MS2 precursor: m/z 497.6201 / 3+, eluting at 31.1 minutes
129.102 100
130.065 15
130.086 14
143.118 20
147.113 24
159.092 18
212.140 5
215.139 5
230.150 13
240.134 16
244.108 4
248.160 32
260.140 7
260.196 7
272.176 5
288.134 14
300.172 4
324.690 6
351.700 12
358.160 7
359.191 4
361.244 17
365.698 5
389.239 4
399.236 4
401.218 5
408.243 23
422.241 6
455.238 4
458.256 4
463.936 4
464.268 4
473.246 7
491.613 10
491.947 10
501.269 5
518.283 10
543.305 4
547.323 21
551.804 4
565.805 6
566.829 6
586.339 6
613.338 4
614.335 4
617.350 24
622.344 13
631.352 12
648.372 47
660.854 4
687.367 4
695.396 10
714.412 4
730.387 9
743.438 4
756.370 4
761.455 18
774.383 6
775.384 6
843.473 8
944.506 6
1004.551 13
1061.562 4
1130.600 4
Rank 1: TKEKGWLTWITK, probability 0.99
Monoisotopic mass: 1489.8293 Da | Share of listed intensity explained: 69% | Backbone bonds with an ion: 10 of 11 | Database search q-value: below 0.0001 | From protein: Outer membrane protein assembly factor BamA (Amuc_1053, B2UQZ4) | Position in protein: 242-253 | Protein's organism: Akkermansia muciniphila | Measured neutral mass: 1489.838 Da | Order not fixed by the main ion series: G5-W6
Fragment annotation:
129.102 100 y1-H2O
130.065 15 ?
130.086 14 y1-NH3
143.118 20 ?
147.113 24 y1
159.092 18 imm(W)
212.140 5 b2-H2O
215.139 5 int(LT)
230.150 13 b2
240.134 16 ?
244.108 4 int(GW)
248.160 32 y2
260.140 7 int(TW-CO)
260.196 7 ?
272.176 5 int(WL-CO)
288.134 14 int(TW)
300.172 4 int(WL)
324.690 6 y5^2
351.700 12 ?
358.160 7 ?
359.191 4 b3
361.244 17 y3
365.698 5 b6^2
389.239 4 ?
399.236 4 ?
401.218 5 int(WLT)
408.243 23 ?
422.241 6 b7^2
455.238 4 ?
458.256 4 ?
463.936 4 y11^3
464.268 4 y11^3 M+1
473.246 7 ?
491.613 10 p-H2O^3
491.947 10 p-NH3^3
501.269 5 ?
518.283 10 ?
543.305 4 ?
547.323 21 y4
551.804 4 ?
565.805 6 b9^2
566.829 6 y9^2
586.339 6 ?
613.338 4 b10-H2O^2
614.335 4 ?
617.350 24 ?
622.344 13 b10^2
631.352 12 y10^2
648.372 47 y5
660.854 4 ?
687.367 4 ?
695.396 10 y11^2
714.412 4 ?
730.387 9 b6
743.438 4 y6-H2O
756.370 4 ?
761.455 18 y6
774.383 6 ?
775.384 6 ?
843.473 8 b7
944.506 6 ?
1004.551 13 y8
1061.562 4 ?
1130.600 4 b9
Likely interfering peptide: GIMKAADSVVEELK, charge 3, m/z 497.27; its peaks: 260.196 (y2) | 389.239 (y3) | 518.283 (y4) | 617.350 (y5) | 774.383 (b8)

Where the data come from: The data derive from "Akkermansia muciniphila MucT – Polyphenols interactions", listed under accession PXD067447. Source species: Akkermansia muciniphila ATCC BAA-835. The proteins underwent trypsin digestion. Acquisition: HCD on Orbitrap Exploris 480.